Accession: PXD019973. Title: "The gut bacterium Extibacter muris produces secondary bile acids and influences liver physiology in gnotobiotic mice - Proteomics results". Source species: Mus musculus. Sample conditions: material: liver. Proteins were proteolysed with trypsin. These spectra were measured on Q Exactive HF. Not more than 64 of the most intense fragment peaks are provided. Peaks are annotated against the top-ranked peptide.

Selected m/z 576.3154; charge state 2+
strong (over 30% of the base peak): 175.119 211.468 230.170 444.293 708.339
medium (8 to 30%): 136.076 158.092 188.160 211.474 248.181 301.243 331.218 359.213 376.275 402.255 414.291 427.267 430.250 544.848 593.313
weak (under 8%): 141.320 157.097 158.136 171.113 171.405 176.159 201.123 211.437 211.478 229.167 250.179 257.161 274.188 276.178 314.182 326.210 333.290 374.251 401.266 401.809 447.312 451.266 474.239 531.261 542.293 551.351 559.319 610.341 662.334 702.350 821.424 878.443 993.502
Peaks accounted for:
immonium Y 136.076
internal-GV 157.097
y1-NH3 158.092
internal-LG 171.113
y1 175.119
intact tag 230.170
y2-NH3 257.161
y2 274.188
y3-NH3 314.182
a1 331.218
b1 359.213
a2 402.255
y4-NH3 427.267
b2 430.250
y4 444.293
y5-NH3 542.293
y5 559.319
b3 593.313
b4 708.339
b5 821.424
b6 878.443
Call: (+229.16)-EAYN(+0.98)LGVR
Confidence: 99%
Could also be: none in contention
Mods: a TMT 6/10/11-plex tag on the N-terminus and deamidation on N4
Matched intensity: 65%
Cleavages seen: 7 of 7
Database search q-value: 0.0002
Protein's organism: Mus musculus
Neutral mass: 1150.616 Da